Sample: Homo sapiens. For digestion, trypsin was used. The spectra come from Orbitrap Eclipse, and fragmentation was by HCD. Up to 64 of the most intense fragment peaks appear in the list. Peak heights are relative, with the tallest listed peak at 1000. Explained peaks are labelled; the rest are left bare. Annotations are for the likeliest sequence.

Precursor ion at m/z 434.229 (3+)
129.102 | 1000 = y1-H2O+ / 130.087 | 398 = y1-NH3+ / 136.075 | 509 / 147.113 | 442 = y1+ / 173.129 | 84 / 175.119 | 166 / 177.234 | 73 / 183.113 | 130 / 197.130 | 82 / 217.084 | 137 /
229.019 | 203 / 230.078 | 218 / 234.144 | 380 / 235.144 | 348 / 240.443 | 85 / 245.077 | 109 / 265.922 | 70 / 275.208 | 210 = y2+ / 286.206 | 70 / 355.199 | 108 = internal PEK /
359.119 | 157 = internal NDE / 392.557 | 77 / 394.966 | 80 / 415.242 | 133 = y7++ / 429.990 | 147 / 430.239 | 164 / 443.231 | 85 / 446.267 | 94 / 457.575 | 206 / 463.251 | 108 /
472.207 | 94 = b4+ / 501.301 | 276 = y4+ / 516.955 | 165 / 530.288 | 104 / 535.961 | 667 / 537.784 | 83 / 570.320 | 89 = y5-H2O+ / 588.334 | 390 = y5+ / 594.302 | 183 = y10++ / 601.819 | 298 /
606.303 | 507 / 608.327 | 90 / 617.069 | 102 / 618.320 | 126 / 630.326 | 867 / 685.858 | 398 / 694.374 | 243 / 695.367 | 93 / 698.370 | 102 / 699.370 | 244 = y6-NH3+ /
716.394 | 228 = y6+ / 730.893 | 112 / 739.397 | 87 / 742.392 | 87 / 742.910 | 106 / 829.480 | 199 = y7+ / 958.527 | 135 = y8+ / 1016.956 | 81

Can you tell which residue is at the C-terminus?
Lysine, symbol K.

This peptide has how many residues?
It has 11 residues.

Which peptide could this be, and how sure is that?
1) LNDELQSPEKK (prob. 99%)

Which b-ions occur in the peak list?
b4.

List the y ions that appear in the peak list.
y1, y2, y4, y5, y6, y7, y8 and y10.

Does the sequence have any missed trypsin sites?
1 found, after K10.

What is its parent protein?
Ankyrin-3 (ANK3, Q12955), residues 2602 to 2612.